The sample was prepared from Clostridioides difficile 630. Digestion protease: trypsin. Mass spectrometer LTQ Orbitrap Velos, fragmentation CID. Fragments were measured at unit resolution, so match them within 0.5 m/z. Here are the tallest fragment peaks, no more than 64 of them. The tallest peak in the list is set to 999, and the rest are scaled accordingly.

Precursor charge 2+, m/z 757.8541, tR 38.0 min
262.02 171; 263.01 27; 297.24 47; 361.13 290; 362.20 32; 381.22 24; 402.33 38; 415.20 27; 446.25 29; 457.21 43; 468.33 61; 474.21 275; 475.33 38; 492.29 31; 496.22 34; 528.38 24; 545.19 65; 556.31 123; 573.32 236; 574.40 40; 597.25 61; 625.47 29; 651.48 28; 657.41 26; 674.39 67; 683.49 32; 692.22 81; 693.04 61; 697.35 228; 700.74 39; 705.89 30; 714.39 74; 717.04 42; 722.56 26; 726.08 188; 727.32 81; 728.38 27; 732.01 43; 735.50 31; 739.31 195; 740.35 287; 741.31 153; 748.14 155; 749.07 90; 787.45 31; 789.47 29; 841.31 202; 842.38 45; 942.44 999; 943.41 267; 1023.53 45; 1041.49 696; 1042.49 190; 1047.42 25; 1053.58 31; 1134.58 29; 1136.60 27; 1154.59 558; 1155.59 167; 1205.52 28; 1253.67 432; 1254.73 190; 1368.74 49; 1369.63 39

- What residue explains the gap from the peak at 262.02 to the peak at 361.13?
  For a gap of 99.11, the match is valine (V), with residue mass 99.07.

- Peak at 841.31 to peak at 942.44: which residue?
  Gap 101.13: threonine (T), residue mass 101.05.

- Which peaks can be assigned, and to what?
  - 262.02: b2
- 361.13: b3
- 362.20: b3 M+1
- 381.22: y3
- 446.25: a4
- 457.21: b4-NH3
- 468.33: y4
- 474.21: b4
- 475.33: b4 M+1
- 556.31: b5-NH3
- 573.32: b5
- 574.40: b5 M+1
- 597.25: y5
- 657.41: b6-NH3
- 674.39: b6
- 789.47: b7
- 841.31: y7
- 842.38: y7 M+1
- 942.44: y8
- 943.41: y8 M+1
- 1023.53: y9-H2O
- 1041.49: y9
- 1042.49: y9 M+1
- 1047.42: b9
- 1134.58: b10
- 1136.60: y10-H2O
- 1154.59: y10
- 1155.59: y10 M+1
- 1205.52: b11
- 1253.67: y11
- 1254.73: y11 M+1
- 1368.74: b12
- 1369.63: b12 M+1

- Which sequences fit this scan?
  NM(ox)VLVTDEESAYK
Posterior probability: 99%

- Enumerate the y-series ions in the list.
  y3, y4, y5, y7, y8, y9, y10 and y11.

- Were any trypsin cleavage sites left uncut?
  Missed sites: 0.